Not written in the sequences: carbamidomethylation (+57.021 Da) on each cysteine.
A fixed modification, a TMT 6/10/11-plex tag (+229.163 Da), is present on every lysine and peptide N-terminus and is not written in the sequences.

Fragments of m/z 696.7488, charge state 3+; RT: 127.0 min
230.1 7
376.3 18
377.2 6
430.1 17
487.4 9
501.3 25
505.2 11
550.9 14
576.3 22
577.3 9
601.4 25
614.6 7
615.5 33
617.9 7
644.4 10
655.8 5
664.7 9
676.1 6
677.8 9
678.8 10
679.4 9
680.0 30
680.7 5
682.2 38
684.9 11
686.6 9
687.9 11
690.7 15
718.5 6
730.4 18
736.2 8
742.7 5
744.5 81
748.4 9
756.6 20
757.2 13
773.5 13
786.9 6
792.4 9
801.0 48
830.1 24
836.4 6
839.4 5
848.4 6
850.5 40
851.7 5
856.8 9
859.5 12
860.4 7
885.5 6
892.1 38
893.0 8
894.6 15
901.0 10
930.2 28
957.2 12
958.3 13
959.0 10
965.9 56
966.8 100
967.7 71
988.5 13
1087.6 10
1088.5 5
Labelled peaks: {"y5": 601.4, "y6": 730.4, "y7": 859.5, "y8": 988.5, "y9": 1087.6, "y11(2+)": 773.5, "y12(2+)": 830.1, "y13(2+)": 894.6, "b4": 644.4, "b5(2+)": 501.3, "b6(2+)": 550.9, "b7(2+)": 615.5, "b8(2+)": 680.0, "b9(2+)": 744.5, "b10(2+)": 801.0, "b11(2+)": 850.5, "b12(2+)": 901.0, "y13-18(2+)": 885.5, "b12-18(2+)": 892.1, "b2 or y7(2+)": 430.1, "y7 iso1": 860.4, "y9 iso1": 1088.5}
Proposed peptide: AELTKVEEEIVTLR (very high, 99%)
Modifications: only the fixed ones; Chemical formula: C87[13C]8H164N20[15N]2O29; Calculated mass: 2087.2244 Da; Intensity explained: 44%; Bond coverage: 12 of 13; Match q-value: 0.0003; From protein: Tumor protein D54 (TPD52L2, O43399); Protein positions: 51-64; Observed mass: 2087.225 Da; Residues the ladder does not order: L13-R14

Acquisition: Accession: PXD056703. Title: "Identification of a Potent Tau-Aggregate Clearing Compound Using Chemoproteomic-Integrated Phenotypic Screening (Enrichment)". The sample under study is from Homo sapiens. Sample details: strain: SH-SY5Y; material: cell lysate; extract: streptavidin enrichment of probe-labelled proteins. Digest: trypsin. The spectra come from Orbitrap Fusion Lumos, and fragmentation was by CID. Expect fragment mass errors of up to 0.5 m/z.